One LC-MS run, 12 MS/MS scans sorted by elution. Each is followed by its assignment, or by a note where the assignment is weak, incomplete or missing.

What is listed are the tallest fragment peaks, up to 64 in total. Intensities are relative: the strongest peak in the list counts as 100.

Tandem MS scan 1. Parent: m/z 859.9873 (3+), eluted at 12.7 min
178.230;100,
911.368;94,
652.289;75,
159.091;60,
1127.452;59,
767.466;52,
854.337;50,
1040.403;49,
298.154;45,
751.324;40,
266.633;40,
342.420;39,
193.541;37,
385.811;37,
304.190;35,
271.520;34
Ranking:
  WKAEGHS(ph)DEESDSEGSDSESSSR: long shot
  WKAEGHSDEES(ph)DSEGSDSESSSR: long shot
  WKAEGHSDEESDS(ph)EGSDSESSSR: long shot
These differ only in where the modification sits.
Precursor neutral mass: 2576.940 Da
Assigned peaks (best match):
178.230;100 = none,
911.368;94 = y9,
652.289;75 = y6,
159.091;60 = immonium W,
1127.452;59 = y11,
767.466;52 = none,
854.337;50 = y8,
1040.403;49 = y10,
298.154;45 = b2-NH3,
751.324;40 = none,
266.633;40 = none,
342.420;39 = none,
193.541;37 = none,
385.811;37 = none,
304.190;35 = none,
271.520;34 = none

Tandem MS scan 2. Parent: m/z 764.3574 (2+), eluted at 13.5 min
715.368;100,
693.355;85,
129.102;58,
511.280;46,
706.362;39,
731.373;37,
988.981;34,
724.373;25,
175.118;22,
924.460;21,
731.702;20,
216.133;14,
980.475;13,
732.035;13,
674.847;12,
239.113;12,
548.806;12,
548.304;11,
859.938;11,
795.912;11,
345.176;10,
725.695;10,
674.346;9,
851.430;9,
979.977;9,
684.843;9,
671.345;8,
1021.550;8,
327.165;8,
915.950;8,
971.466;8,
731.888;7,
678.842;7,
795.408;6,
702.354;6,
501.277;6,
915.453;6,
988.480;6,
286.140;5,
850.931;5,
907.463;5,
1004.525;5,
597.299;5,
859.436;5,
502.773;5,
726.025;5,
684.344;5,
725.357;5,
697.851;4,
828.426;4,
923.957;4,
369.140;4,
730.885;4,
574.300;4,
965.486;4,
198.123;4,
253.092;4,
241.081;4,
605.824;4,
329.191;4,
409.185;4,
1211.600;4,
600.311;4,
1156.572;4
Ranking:
  THTS(ph)PPRAPSSPGR: likely
  THT(ph)SPPRAPSSPGR: long shot
  T(ph)HTSPPRAPSSPGR: long shot
These differ only in where the modification sits.
From protein: Hepatic and glial cell adhesion molecule (Hepacam, Q640R3)
Precursor neutral mass: 1526.700 Da
Assigned peaks (best match):
715.368;100 = precursor-H3PO4²⁺,
693.355;85 = none,
129.102;58 = none,
511.280;46 = y10²⁺,
706.362;39 = none,
731.373;37 = none,
988.981;34 = none,
724.373;25 = none,
175.118;22 = y1,
924.460;21 = none,
731.702;20 = none,
216.133;14 = none,
980.475;13 = none,
732.035;13 = none,
674.847;12 = none,
239.113;12 = b2,
548.806;12 = none,
548.304;11 = none,
859.938;11 = none,
795.912;11 = none,
345.176;10 = none,
725.695;10 = none,
674.346;9 = none,
851.430;9 = none,
979.977;9 = none,
684.843;9 = none,
671.345;8 = y7,
1021.550;8 = y10,
327.165;8 = none,
915.950;8 = none,
971.466;8 = none,
731.888;7 = none,
678.842;7 = none,
795.408;6 = none,
702.354;6 = none,
501.277;6 = none,
915.453;6 = none,
988.480;6 = none,
286.140;5 = none,
850.931;5 = none,
907.463;5 = y9-NH3,
1004.525;5 = y10-NH3,
597.299;5 = none,
859.436;5 = none,
502.773;5 = none,
726.025;5 = none,
684.344;5 = none,
725.357;5 = none,
697.851;4 = none,
828.426;4 = none,
923.957;4 = none,
369.140;4 = none,
730.885;4 = none,
574.300;4 = none,
965.486;4 = none,
198.123;4 = none,
253.092;4 = none,
241.081;4 = none,
605.824;4 = none,
329.191;4 = y3,
409.185;4 = b4-H3PO4,
1211.600;4 = none,
600.311;4 = y6,
1156.572;4 = none

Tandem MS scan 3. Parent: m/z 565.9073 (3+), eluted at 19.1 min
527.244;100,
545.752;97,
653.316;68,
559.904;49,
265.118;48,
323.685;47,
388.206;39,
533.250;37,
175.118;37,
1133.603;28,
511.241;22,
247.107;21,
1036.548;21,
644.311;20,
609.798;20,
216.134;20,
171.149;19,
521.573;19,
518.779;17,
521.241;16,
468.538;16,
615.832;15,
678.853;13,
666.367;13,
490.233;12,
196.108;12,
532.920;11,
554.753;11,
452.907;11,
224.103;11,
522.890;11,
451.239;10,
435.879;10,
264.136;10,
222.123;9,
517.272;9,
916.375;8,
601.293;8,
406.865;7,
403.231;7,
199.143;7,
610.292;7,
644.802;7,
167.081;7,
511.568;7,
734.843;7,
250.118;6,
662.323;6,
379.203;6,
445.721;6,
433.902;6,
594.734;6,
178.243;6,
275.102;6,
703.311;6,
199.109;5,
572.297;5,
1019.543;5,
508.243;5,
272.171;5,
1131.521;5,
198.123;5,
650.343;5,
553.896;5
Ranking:
  EYSKS(ph)MDESRLDR: near certain
Modifications: phosphorylation on S5
Calculated mass: 1694.6971 Da
Bond coverage: 9 of 12
From protein: Ras/Rap GTPase-activating protein SynGAP (Syngap1, F6SEU4)
Precursor neutral mass: 1694.700 Da
Assigned peaks:
527.244;100 = none,
545.752;97 = y9-H3PO4²⁺,
653.316;68 = y11-H3PO4²⁺,
559.904;49 = precursor-H2O³⁺,
265.118;48 = a2,
323.685;47 = y5²⁺,
388.206;39 = y6²⁺,
533.250;37 = precursor-H3PO4³⁺,
175.118;37 = y1,
1133.603;28 = none,
511.241;22 = y8²⁺,
247.107;21 = none,
1036.548;21 = none,
644.311;20 = none,
609.798;20 = y10-H3PO4²⁺,
216.134;20 = int. SK,
171.149;19 = none,
521.573;19 = none,
518.779;17 = none,
521.241;16 = none,
468.538;16 = y11³⁺,
615.832;15 = none,
678.853;13 = none,
666.367;13 = none,
490.233;12 = b4-H2O,
196.108;12 = none,
532.920;11 = none,
554.753;11 = none,
452.907;11 = none,
224.103;11 = none,
522.890;11 = y12³⁺,
451.239;10 = none,
435.879;10 = none,
264.136;10 = none,
222.123;9 = none,
517.272;9 = none,
916.375;8 = none,
601.293;8 = none,
406.865;7 = none,
403.231;7 = y3,
199.143;7 = none,
610.292;7 = none,
644.802;7 = none,
167.081;7 = none,
511.568;7 = none,
734.843;7 = y12-H3PO4²⁺,
250.118;6 = none,
662.323;6 = none,
379.203;6 = y6-H2O²⁺,
445.721;6 = y7²⁺,
433.902;6 = none,
594.734;6 = y9²⁺,
178.243;6 = none,
275.102;6 = b2-H2O,
703.311;6 = none,
199.109;5 = none,
572.297;5 = none,
1019.543;5 = none,
508.243;5 = b4,
272.171;5 = none,
1131.521;5 = none,
198.123;5 = int. SK-H2O,
650.343;5 = none,
553.896;5 = none

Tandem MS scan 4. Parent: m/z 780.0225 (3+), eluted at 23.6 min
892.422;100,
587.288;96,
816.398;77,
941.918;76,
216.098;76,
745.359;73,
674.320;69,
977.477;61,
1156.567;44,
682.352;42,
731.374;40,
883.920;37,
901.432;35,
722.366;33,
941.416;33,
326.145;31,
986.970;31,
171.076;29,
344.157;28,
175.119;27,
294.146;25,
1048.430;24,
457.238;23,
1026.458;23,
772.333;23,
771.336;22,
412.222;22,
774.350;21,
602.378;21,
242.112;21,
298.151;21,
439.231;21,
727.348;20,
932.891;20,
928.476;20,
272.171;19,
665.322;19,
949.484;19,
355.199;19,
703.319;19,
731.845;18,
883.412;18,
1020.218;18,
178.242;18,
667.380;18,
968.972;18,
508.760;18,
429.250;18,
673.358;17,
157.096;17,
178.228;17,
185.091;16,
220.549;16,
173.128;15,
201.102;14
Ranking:
  SGAAGLGGGGSRSS(ph)PGSVAASPSGGGGR: likely
  SGAAGLGGGGS(ph)RSSPGSVAASPSGGGGR: long shot
  SGAAGLGGGGSRS(ph)SPGSVAASPSGGGGR: long shot
These differ only in where the modification sits.
From protein: Oxysterol-binding protein-related protein 10 (Osbpl10, S4R1M9)
Precursor neutral mass: 2337.046 Da
Assigned peaks (best match):
892.422;100 = y22-H3PO4²⁺,
587.288;96 = y7,
816.398;77 = y10,
941.918;76 = none,
216.098;76 = b3,
745.359;73 = y9,
674.320;69 = y8,
977.477;61 = y24-H3PO4²⁺,
1156.567;44 = y14,
682.352;42 = none,
731.374;40 = none,
883.920;37 = none,
901.432;35 = none,
722.366;33 = none,
941.416;33 = y22²⁺,
326.145;31 = b5-H2O,
986.970;31 = none,
171.076;29 = none,
344.157;28 = b5,
175.119;27 = y1,
294.146;25 = y7²⁺,
1048.430;24 = none,
457.238;23 = b6,
1026.458;23 = y24²⁺,
772.333;23 = none,
771.336;22 = none,
412.222;22 = none,
774.350;21 = precursor-NH3³⁺,
602.378;21 = none,
242.112;21 = int. PGS,
298.151;21 = none,
439.231;21 = b6-H2O,
727.348;20 = y9-H2O,
932.891;20 = y22-NH3²⁺,
928.476;20 = none,
272.171;19 = none,
665.322;19 = none,
949.484;19 = none,
355.199;19 = none,
703.319;19 = none,
731.845;18 = none,
883.412;18 = none,
1020.218;18 = none,
178.242;18 = none,
667.380;18 = none,
968.972;18 = none,
508.760;18 = none,
429.250;18 = none,
673.358;17 = none,
157.096;17 = int. SP-CO,
178.228;17 = none,
185.091;16 = int. SP,
220.549;16 = none,
173.128;15 = none,
201.102;14 = none

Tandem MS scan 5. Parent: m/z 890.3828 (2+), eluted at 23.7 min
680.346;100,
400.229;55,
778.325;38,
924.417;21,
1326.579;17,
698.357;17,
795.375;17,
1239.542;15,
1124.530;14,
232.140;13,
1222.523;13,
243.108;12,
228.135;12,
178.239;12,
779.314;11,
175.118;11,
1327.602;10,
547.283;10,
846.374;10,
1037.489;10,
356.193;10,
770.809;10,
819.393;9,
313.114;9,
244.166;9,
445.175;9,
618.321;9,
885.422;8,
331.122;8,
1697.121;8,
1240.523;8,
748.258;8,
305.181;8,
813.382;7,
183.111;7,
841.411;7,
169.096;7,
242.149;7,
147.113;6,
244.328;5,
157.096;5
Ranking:
  LNQSDSIEDPNS(ph)PAGR: near certain
Modifications: phosphorylation on S12
Calculated mass: 1778.7472 Da
Bond coverage: 6 of 15
From protein: Protein Hook homolog 3 (Hook3, Q8BUK6)
Precursor neutral mass: 1778.751 Da
Assigned peaks:
680.346;100 = y7-H3PO4,
400.229;55 = y4,
778.325;38 = y7,
924.417;21 = y9-H3PO4,
1326.579;17 = y13-H3PO4,
698.357;17 = none,
795.375;17 = y8-H3PO4,
1239.542;15 = none,
1124.530;14 = y11-H3PO4,
232.140;13 = y2,
1222.523;13 = none,
243.108;12 = int. NQ,
228.135;12 = b2,
178.239;12 = none,
779.314;11 = none,
175.118;11 = y1,
1327.602;10 = none,
547.283;10 = none,
846.374;10 = none,
1037.489;10 = none,
356.193;10 = b3,
770.809;10 = none,
819.393;9 = none,
313.114;9 = int. QSD-H2O,
244.166;9 = none,
445.175;9 = none,
618.321;9 = none,
885.422;8 = none,
331.122;8 = int. QSD,
1697.121;8 = none,
1240.523;8 = none,
748.258;8 = none,
305.181;8 = none,
813.382;7 = none,
183.111;7 = none,
841.411;7 = none,
169.096;7 = int. PA,
242.149;7 = none,
147.113;6 = none,
244.328;5 = none,
157.096;5 = none

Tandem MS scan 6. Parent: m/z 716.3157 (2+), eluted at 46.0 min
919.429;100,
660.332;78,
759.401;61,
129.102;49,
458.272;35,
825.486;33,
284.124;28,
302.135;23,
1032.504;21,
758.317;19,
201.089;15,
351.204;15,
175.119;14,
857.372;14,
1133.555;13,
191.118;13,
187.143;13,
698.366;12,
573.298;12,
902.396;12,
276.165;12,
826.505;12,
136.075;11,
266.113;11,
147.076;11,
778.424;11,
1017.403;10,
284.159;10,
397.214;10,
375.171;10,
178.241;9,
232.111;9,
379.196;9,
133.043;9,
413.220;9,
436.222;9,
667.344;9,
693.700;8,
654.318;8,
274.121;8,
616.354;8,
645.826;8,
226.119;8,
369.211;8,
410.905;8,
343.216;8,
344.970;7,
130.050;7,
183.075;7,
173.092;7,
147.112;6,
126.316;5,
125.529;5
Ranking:
  EATLC(cam)VSDLS(ph)TR: very likely
  EATLC(cam)VSDLST(ph)R: long shot
These differ only in where the modification sits.
Modifications: carbamidomethylation on C5 and phosphorylation on S10
Calculated mass: 1430.6113 Da
Bond coverage: 7 of 11
From protein: 5-hydroxytryptamine receptor 2A (Htr2a, P35363)
Precursor neutral mass: 1430.617 Da
Assigned peaks (best match):
919.429;100 = y8-H3PO4,
660.332;78 = y6-H3PO4,
759.401;61 = y7-H3PO4,
129.102;49 = none,
458.272;35 = y4-H3PO4,
825.486;33 = none,
284.124;28 = b3-H2O,
302.135;23 = b3,
1032.504;21 = y9-H3PO4,
758.317;19 = y6,
201.089;15 = b2,
351.204;15 = none,
175.119;14 = y1,
857.372;14 = y7,
1133.555;13 = y10-H3PO4,
191.118;13 = none,
187.143;13 = none,
698.366;12 = none,
573.298;12 = y5-H3PO4,
902.396;12 = none,
276.165;12 = y2,
826.505;12 = none,
136.075;11 = none,
266.113;11 = none,
147.076;11 = none,
778.424;11 = none,
1017.403;10 = y8,
284.159;10 = none,
397.214;10 = b4-H2O,
375.171;10 = int. TLC(cam),
178.241;9 = none,
232.111;9 = none,
379.196;9 = none,
133.043;9 = immonium C(cam),
413.220;9 = none,
436.222;9 = none,
667.344;9 = none,
693.700;8 = none,
654.318;8 = none,
274.121;8 = int. LC(cam),
616.354;8 = none,
645.826;8 = none,
226.119;8 = none,
369.211;8 = none,
410.905;8 = none,
343.216;8 = none,
344.970;7 = none,
130.050;7 = none,
183.075;7 = b2-H2O,
173.092;7 = a2,
147.112;6 = none,
126.316;5 = none,
125.529;5 = none

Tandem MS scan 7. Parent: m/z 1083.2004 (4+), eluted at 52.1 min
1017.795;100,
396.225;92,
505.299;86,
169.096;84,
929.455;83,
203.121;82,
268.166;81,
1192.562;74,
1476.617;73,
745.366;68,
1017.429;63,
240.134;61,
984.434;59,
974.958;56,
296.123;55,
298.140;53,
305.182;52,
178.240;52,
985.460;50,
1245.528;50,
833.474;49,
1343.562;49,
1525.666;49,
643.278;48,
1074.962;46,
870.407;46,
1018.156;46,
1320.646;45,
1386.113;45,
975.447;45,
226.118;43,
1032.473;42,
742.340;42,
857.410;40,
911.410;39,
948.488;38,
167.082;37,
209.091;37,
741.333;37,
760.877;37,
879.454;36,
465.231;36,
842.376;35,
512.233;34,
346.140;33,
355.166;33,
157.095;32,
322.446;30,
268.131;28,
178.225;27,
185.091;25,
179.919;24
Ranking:
  VMDEPAVQPSEPVS(ph)PSC(cam)DYDT(ph)ETDEAKEDDAKESLSAK: toss-up
  VMDEPAVQPSEPVS(ph)PSC(cam)DYDTET(ph)DEAKEDDAKESLSAK: long shot
  VMDEPAVQPS(ph)EPVSPSC(cam)DYDT(ph)ETDEAKEDDAKESLSAK: long shot
  VMDEPAVQPS(ph)EPVSPSC(cam)DYDTET(ph)DEAKEDDAKESLSAK: long shot
These differ only in where the modification sits.
Precursor neutral mass: 4328.772 Da
Assigned peaks (best match):
1017.795;100 = none,
396.225;92 = int. PAVQ,
505.299;86 = y5,
169.096;84 = none,
929.455;83 = none,
203.121;82 = a2,
268.166;81 = int. PAV,
1192.562;74 = y11,
1476.617;73 = y26-H3PO4²⁺,
745.366;68 = none,
1017.429;63 = none,
240.134;61 = none,
984.434;59 = none,
974.958;56 = y18-H3PO4²⁺,
296.123;55 = none,
298.140;53 = int. EPA,
305.182;52 = y3,
178.240;52 = none,
985.460;50 = none,
1245.528;50 = none,
833.474;49 = y8,
1343.562;49 = y24-H3PO4²⁺,
1525.666;49 = none,
643.278;48 = b6,
1074.962;46 = none,
870.407;46 = b8,
1018.156;46 = none,
1320.646;45 = y12,
1386.113;45 = none,
975.447;45 = none,
226.118;43 = none,
1032.473;42 = y19-H3PO4²⁺,
742.340;42 = b7,
857.410;40 = none,
911.410;39 = none,
948.488;38 = y9,
167.082;37 = none,
209.091;37 = none,
741.333;37 = none,
760.877;37 = y14²⁺,
879.454;36 = none,
465.231;36 = none,
842.376;35 = none,
512.233;34 = none,
346.140;33 = b3,
355.166;33 = none,
157.095;32 = none,
322.446;30 = none,
268.131;28 = none,
178.225;27 = none,
185.091;25 = none,
179.919;24 = none

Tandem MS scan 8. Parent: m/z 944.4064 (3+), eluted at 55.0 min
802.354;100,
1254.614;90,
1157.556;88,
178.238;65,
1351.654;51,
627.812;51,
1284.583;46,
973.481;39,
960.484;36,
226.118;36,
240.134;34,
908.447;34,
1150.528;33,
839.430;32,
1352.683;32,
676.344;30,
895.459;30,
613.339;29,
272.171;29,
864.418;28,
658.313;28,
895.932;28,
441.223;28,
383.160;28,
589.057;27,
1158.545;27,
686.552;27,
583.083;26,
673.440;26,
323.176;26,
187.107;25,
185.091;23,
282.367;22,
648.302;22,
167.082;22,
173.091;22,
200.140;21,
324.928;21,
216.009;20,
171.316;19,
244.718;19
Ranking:
  S(ph)REC(cam)SLSPKSTS(ph)PPPSPEVWAESR: long shot
  SREC(cam)SLS(ph)PKSTS(ph)PPPSPEVWAESR: long shot
  SREC(cam)S(ph)LSPKSTS(ph)PPPSPEVWAESR: long shot
  S(ph)REC(cam)SLSPKS(ph)TSPPPSPEVWAESR: long shot
These differ only in where the modification sits.
Precursor neutral mass: 2830.197 Da
Assigned peaks (best match):
802.354;100 = b7-H3PO4,
1254.614;90 = y11,
1157.556;88 = y10,
178.238;65 = none,
1351.654;51 = y12,
627.812;51 = y11²⁺,
1284.583;46 = none,
973.481;39 = y8,
960.484;36 = none,
226.118;36 = none,
240.134;34 = none,
908.447;34 = none,
1150.528;33 = none,
839.430;32 = none,
1352.683;32 = none,
676.344;30 = y12²⁺,
895.459;30 = none,
613.339;29 = none,
272.171;29 = none,
864.418;28 = none,
658.313;28 = none,
895.932;28 = none,
441.223;28 = none,
383.160;28 = none,
589.057;27 = none,
1158.545;27 = none,
686.552;27 = none,
583.083;26 = none,
673.440;26 = none,
323.176;26 = none,
187.107;25 = none,
185.091;23 = none,
282.367;22 = none,
648.302;22 = y5,
167.082;22 = none,
173.091;22 = none,
200.140;21 = none,
324.928;21 = none,
216.009;20 = none,
171.316;19 = none,
244.718;19 = none

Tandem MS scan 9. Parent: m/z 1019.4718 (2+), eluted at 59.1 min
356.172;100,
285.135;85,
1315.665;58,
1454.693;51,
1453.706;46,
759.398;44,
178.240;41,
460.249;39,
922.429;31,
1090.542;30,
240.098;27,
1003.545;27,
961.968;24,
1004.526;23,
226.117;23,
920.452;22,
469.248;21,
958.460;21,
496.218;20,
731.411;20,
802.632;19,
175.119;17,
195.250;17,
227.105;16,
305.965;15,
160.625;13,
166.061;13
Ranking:
  FHALSS(ph)PQSPFPTTPTSR: likely
  FHALS(ph)SPQSPFPTTPTSR: long shot
These differ only in where the modification sits.
From protein: Signal-induced proliferation-associated 1-like protein 1 (Sipa1l1, Q8C0T5)
Precursor neutral mass: 2036.929 Da
Assigned peaks (best match):
356.172;100 = b3,
285.135;85 = b2,
1315.665;58 = y12,
1454.693;51 = none,
1453.706;46 = none,
759.398;44 = y7,
178.240;41 = none,
460.249;39 = y4,
922.429;31 = none,
1090.542;30 = y10,
240.098;27 = none,
1003.545;27 = none,
961.968;24 = none,
1004.526;23 = none,
226.117;23 = int. PQ,
920.452;22 = none,
469.248;21 = b4,
958.460;21 = none,
496.218;20 = none,
731.411;20 = none,
802.632;19 = none,
175.119;17 = y1,
195.250;17 = none,
227.105;16 = none,
305.965;15 = none,
160.625;13 = none,
166.061;13 = none

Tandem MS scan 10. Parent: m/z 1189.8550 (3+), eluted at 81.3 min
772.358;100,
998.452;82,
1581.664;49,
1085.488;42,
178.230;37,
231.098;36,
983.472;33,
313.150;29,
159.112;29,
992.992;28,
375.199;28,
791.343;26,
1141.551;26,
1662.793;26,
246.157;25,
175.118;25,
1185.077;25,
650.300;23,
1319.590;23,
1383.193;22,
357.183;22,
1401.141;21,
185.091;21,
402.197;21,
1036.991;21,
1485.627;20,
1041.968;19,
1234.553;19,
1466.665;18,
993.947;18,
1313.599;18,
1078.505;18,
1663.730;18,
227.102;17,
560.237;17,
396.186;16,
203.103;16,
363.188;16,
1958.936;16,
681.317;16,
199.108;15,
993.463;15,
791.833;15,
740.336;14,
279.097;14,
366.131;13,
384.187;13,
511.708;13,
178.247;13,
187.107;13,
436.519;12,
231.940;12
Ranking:
  SVSGASTGLSSS(ph)PLSSPRS(ph)PVFSFSPEPGAGDEAR: toss-up
  SVSGASTGLSSSPLSS(ph)PRS(ph)PVFSFSPEPGAGDEAR: long shot
  SVSGASTGLS(ph)SSPLSSPRS(ph)PVFSFSPEPGAGDEAR: long shot
  SVSGASTGLSS(ph)SPLSSPRS(ph)PVFSFSPEPGAGDEAR: long shot
These differ only in where the modification sits.
Precursor neutral mass: 3566.543 Da
Assigned peaks (best match):
772.358;100 = y8,
998.452;82 = y10,
1581.664;49 = none,
1085.488;42 = y11,
178.230;37 = none,
231.098;36 = none,
983.472;33 = none,
313.150;29 = b4-H2O,
159.112;29 = a2,
992.992;28 = y19-H3PO4²⁺,
375.199;28 = y3,
791.343;26 = none,
1141.551;26 = none,
1662.793;26 = y16,
246.157;25 = y2,
175.118;25 = y1,
1185.077;25 = y23-H3PO4²⁺,
650.300;23 = none,
1319.590;23 = y13,
1383.193;22 = none,
357.183;22 = y3-H2O,
1401.141;21 = none,
185.091;21 = int. SP,
402.197;21 = b5,
1036.991;21 = none,
1485.627;20 = b16,
1041.968;19 = y19²⁺,
1234.553;19 = none,
1466.665;18 = y14,
993.947;18 = none,
1313.599;18 = none,
1078.505;18 = none,
1663.730;18 = none,
227.102;17 = int. PE,
560.237;17 = none,
396.186;16 = none,
203.103;16 = none,
363.188;16 = none,
1958.936;16 = none,
681.317;16 = none,
199.108;15 = int. PE-CO,
993.463;15 = none,
791.833;15 = none,
740.336;14 = none,
279.097;14 = none,
366.131;13 = none,
384.187;13 = b5-H2O,
511.708;13 = none,
178.247;13 = none,
187.107;13 = b2,
436.519;12 = none,
231.940;12 = none

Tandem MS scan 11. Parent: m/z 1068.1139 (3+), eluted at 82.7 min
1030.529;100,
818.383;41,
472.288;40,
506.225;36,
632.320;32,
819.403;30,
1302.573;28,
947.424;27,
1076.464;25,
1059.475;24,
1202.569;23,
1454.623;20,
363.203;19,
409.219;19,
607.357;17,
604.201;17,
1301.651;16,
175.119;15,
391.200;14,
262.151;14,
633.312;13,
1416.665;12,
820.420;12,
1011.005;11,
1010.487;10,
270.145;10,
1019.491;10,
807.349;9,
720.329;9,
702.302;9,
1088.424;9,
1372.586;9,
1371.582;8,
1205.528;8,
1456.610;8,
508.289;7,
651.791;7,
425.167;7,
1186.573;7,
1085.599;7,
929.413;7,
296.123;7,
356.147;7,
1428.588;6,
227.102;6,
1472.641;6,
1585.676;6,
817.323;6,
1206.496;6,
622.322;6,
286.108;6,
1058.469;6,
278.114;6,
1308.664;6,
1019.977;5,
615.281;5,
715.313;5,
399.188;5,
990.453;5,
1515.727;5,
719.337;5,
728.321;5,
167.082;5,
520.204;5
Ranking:
  ISSESFSSLSSDYLETS(ph)PEEEGEC(cam)PLSR: likely
Precursor neutral mass: 3201.320 Da
Assigned peaks:
1030.529;100 = none,
818.383;41 = y7,
472.288;40 = y4,
506.225;36 = none,
632.320;32 = y5,
819.403;30 = none,
1302.573;28 = y11,
947.424;27 = y8,
1076.464;25 = y9,
1059.475;24 = none,
1202.569;23 = none,
1454.623;20 = none,
363.203;19 = none,
409.219;19 = none,
607.357;17 = none,
604.201;17 = none,
1301.651;16 = none,
175.119;15 = y1,
391.200;14 = none,
262.151;14 = y2,
633.312;13 = none,
1416.665;12 = none,
820.420;12 = none,
1011.005;11 = none,
1010.487;10 = none,
270.145;10 = b3-H2O,
1019.491;10 = none,
807.349;9 = b8-H2O,
720.329;9 = b7-H2O,
702.302;9 = none,
1088.424;9 = none,
1372.586;9 = b13-H2O,
1371.582;8 = y12-H3PO4,
1205.528;8 = none,
1456.610;8 = none,
508.289;7 = none,
651.791;7 = y11²⁺,
425.167;7 = none,
1186.573;7 = none,
1085.599;7 = none,
929.413;7 = y8-H2O,
296.123;7 = none,
356.147;7 = int. PEE,
1428.588;6 = none,
227.102;6 = none,
1472.641;6 = y13-H3PO4,
1585.676;6 = none,
817.323;6 = none,
1206.496;6 = none,
622.322;6 = none,
286.108;6 = none,
1058.469;6 = y9-H2O,
278.114;6 = none,
1308.664;6 = none,
1019.977;5 = none,
615.281;5 = none,
715.313;5 = none,
399.188;5 = b4-H2O,
990.453;5 = none,
1515.727;5 = none,
719.337;5 = none,
728.321;5 = none,
167.082;5 = none,
520.204;5 = none

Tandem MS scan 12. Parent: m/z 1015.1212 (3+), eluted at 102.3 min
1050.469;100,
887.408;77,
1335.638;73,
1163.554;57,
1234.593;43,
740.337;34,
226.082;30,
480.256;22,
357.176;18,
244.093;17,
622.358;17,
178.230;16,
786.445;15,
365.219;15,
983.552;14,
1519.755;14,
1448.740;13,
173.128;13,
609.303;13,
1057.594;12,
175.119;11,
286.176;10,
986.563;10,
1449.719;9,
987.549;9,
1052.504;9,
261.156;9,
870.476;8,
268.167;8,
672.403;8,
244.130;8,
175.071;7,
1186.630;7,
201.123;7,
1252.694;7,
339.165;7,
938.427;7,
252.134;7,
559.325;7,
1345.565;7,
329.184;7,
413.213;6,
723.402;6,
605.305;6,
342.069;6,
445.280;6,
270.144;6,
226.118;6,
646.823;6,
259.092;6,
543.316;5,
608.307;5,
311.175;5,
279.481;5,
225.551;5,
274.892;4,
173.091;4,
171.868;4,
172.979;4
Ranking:
  SSS(ph)ISSIDKDS(ph)KEAITALYFMESFAR: long shot
  SSS(ph)ISS(ph)IDKDSKEAITALYFMESFAR: long shot
  SSS(ph)IS(ph)SIDKDSKEAITALYFMESFAR: long shot
These differ only in where the modification sits.
Precursor neutral mass: 3042.342 Da
Assigned peaks (best match):
1050.469;100 = y8,
887.408;77 = y7,
1335.638;73 = y11,
1163.554;57 = y9,
1234.593;43 = y10,
740.337;34 = y6,
226.082;30 = none,
480.256;22 = y4,
357.176;18 = b4-H3PO4,
244.093;17 = b3-H3PO4,
622.358;17 = none,
178.230;16 = none,
786.445;15 = none,
365.219;15 = none,
983.552;14 = none,
1519.755;14 = y13,
1448.740;13 = none,
173.128;13 = none,
609.303;13 = y5,
1057.594;12 = none,
175.119;11 = y1,
286.176;10 = int. AIT,
986.563;10 = none,
1449.719;9 = none,
987.549;9 = none,
1052.504;9 = none,
261.156;9 = none,
870.476;8 = none,
268.167;8 = int. AIT-H2O,
672.403;8 = none,
244.130;8 = int. DK,
175.071;7 = b2,
1186.630;7 = none,
201.123;7 = none,
1252.694;7 = none,
339.165;7 = none,
938.427;7 = none,
252.134;7 = none,
559.325;7 = none,
1345.565;7 = none,
329.184;7 = int. KEA,
413.213;6 = none,
723.402;6 = none,
605.305;6 = none,
342.069;6 = b3,
445.280;6 = none,
270.144;6 = none,
226.118;6 = none,
646.823;6 = none,
259.092;6 = none,
543.316;5 = none,
608.307;5 = none,
311.175;5 = none,
279.481;5 = none,
225.551;5 = none,
274.892;4 = none,
173.091;4 = int. TA,
171.868;4 = none,
172.979;4 = none
Looks chimeric with: TVPPAVTGVTFLSGGQSEEEASINLNAINK, 3+, precursor 1015.19. Ions: b2 201.12, y2 261.16, y4 445.28, y6 672.40, b8 723.40, y7 786.45, y9 986.56, y10 1057.59

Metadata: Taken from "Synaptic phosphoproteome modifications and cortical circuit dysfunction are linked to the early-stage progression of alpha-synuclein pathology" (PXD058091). The sample under study is from Mus musculus. Recorded for this sample: strain: C57; material: sensorimotor cortex homogenate; treatment: alpha-synuclein preformed fibrils; time: 3 months post-injection; extract: phosphopeptide enrichment (PolyMAC). The protease here was trypsin. The fragmentation method was HCD, and the measurements were made on Orbitrap Fusion Lumos.